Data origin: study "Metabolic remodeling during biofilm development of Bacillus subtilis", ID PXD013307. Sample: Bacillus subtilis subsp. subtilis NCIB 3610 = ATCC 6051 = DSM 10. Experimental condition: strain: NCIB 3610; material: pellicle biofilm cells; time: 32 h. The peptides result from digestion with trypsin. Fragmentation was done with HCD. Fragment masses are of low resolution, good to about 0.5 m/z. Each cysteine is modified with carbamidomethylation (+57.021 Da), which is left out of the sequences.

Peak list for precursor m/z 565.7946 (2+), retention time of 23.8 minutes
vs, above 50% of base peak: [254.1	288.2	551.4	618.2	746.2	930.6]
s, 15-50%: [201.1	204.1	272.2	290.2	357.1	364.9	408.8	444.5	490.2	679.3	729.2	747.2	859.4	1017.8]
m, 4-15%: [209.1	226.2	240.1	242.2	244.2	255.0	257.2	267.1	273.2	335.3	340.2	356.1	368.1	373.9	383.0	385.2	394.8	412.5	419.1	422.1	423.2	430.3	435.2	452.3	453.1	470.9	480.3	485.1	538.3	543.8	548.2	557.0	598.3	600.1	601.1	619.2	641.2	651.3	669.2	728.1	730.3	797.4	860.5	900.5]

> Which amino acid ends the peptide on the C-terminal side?
R, arginine.

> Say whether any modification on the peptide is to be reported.
None to report.

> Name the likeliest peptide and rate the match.
1. LSAIQQAEDR	0.99

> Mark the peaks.
201.1 (b2), 244.2 (a3), 254.1 (b3-H2O), 272.2 (b3), 290.2 (y2), 357.1 (a4), 373.9 (y6++), 385.2 (b4), 419.1 (y3), 430.3 (y7++), 490.2 (y4), 557.0 (parent-H2O++), 600.1 (y5-H2O), 601.1 (y5-NH3), 618.2 (y5), 619.2 (y5 13C), 641.2 (b6), 746.2 (y6), 747.2 (y6 13C), 859.4 (y7), 860.5 (y7 13C), 930.6 (y8), 1017.8 (y9)

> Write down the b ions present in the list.
b2, b3, b4 and b6.